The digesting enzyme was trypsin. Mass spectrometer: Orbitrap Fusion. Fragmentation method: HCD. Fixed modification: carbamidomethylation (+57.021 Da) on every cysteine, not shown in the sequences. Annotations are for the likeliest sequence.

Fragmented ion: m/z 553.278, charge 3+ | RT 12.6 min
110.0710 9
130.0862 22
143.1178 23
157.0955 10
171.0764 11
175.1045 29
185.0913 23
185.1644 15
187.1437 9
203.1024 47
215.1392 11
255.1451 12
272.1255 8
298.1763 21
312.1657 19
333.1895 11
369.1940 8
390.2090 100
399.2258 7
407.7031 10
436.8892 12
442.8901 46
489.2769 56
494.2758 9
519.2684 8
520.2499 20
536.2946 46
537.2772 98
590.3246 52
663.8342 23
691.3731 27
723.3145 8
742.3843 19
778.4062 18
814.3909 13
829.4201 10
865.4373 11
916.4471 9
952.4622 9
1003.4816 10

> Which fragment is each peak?
333.1895: y3 +SAR | 390.2090: y4 +G | 489.2769: y5 +V | 590.3246: y6 +T | 691.3731: y7 +T | 778.4062: y8 +S | 865.4373: y9 +S | 952.4622: y10 +S | 520.2499: y11(2+) +S | 203.1024: b2 +TT | 185.0913: b2-H2O | 298.1763: b3-H2O | 399.2258: b4-H2O | 829.4201: parent(2+) | 157.0955: VG internal | 187.1437: TI-CO internal | 215.1392: TI internal

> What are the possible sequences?
* TTITTTSSSSTTVGSAR | 99%

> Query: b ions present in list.
b2.

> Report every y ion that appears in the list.
y3, y4, y5, y6, y7, y8, y9, y10 and y11.